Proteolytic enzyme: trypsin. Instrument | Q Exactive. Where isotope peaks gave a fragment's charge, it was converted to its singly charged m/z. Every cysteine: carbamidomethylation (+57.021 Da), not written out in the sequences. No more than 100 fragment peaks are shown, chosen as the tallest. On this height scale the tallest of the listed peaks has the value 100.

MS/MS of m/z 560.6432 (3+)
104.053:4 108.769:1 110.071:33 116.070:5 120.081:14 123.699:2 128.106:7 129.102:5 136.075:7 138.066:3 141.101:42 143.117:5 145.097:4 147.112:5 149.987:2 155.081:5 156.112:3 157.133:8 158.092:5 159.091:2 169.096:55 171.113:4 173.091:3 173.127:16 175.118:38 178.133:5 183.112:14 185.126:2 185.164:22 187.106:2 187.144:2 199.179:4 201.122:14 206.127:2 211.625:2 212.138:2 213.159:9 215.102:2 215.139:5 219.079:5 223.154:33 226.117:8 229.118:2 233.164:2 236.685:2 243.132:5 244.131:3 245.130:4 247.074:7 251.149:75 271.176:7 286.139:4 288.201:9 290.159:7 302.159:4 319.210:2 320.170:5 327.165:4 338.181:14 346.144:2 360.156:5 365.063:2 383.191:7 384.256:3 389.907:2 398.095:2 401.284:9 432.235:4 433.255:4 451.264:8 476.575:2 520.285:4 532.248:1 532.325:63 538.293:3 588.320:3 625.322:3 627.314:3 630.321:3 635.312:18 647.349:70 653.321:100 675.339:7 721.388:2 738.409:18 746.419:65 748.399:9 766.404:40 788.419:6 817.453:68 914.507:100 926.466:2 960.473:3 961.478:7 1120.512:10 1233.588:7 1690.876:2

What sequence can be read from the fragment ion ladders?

Precursor m/z 560.6432, charge 3+, neutral mass 1678.908 Da.

Start at 19.018 (water plus a proton) and follow the y series from the C-terminus:
y1 175.118: +156.100 = R
y2 288.201: +113.083 = L/I
y3 401.284: +113.083 = L/I
y4 532.325: +131.041 = M
y5 647.349: +115.024 = D
y6 746.419: +99.070 = V
y7 817.453: +71.034 = A
y8 914.507: +97.054 = P
From the last y ion up to MH+: 765.41 = an unresolved gap

Starting from a proton (1.007), the b series reads from the N-terminus:
b2 251.149: +250.142 = tentatively H + L/I, order unknown
b3 338.181: +87.032 = S
b4 451.264: +113.083 = L/I
b5 538.293: +87.029 = S
b6 653.321: +115.028 = D
b7 766.404: +113.083 = L/I

Together the steps give <250.142>SLSDLPAVDMLLR, with each open stretch written as its mass. Each L may be isoleucine.

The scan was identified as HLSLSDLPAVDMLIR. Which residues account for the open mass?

250.142: HL, 250.143 by calculation
The whole peptide comes to 1678.908 Da, against 1678.908 measured.

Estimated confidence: 99%
Peak identities: imm(M) at 104.053, imm(H) at 110.071, int PA-CO at 141.101, int AV-CO at 143.117, y1-NH3 at 158.092, int PA at 169.096, int AV at 171.113, int LS-CO at 173.127, y1 at 175.118, int LS-H2O at 183.112, int VD-CO at 187.106, int LS at 201.122, int VD at 215.102, int DM-CO at 219.079, a2 at 223.154, int DL at 229.118, int ML at 245.130, int DM at 247.074, b2 at 251.149, y2-NH3 at 271.176, int AVD at 286.139, y2 at 288.201, b3-H2O at 320.170, b6²⁺ at 327.165, b3 at 338.181, int VDM at 346.144, int DML at 360.156, int PAVD at 383.191, y3-NH3 at 384.256, y3 at 401.284, b8²⁺ at 432.235, b4-H2O at 433.255, b4 at 451.264, b5-H2O at 520.285, y4 at 532.325, b5 at 538.293, a6 at 625.322, int PAVDML at 627.314, y5-NH3 at 630.321, b6-H2O at 635.312, y5 at 647.349, b6 at 653.321, a7 at 738.409, y6 at 746.419, b7-H2O at 748.399, b7 at 766.404, y7 at 817.453, y8 at 914.507